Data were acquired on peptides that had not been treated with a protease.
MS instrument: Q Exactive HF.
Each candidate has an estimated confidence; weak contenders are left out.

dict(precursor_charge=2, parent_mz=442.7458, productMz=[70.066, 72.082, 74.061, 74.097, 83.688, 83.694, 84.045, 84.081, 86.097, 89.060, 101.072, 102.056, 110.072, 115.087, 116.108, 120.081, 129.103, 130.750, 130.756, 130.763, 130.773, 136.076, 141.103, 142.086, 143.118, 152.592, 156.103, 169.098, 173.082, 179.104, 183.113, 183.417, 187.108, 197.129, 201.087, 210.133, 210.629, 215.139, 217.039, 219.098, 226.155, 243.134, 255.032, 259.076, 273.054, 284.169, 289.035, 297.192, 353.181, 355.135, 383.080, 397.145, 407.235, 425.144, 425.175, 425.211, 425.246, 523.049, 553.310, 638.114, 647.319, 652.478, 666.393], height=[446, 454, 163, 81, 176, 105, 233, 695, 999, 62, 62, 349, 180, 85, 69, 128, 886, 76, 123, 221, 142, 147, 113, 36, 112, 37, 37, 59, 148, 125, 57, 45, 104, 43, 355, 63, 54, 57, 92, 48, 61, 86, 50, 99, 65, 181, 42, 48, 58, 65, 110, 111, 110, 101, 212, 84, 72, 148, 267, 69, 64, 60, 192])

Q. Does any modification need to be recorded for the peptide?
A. No modification to report.

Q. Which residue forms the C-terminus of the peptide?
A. The residue is alanine (A).

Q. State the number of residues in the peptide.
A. A total of 9 residues.

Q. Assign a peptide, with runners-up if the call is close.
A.
* APKAGQLEA (firm)

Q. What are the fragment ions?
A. y2 219.098; b2 169.098; b3 297.192; b5 425.246; b6 553.310; b7 666.393; y2-H2O 201.087; a2 141.103; imm P 70.066; imm E-H2O 84.045; imm K-NH3 84.081; imm L/I 86.097; imm Q 101.072; imm E 102.056

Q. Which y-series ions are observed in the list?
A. y2.

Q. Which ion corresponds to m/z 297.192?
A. At m/z 297.192 the ion is b3, which denotes the first 3 residues (APK), charge 1+.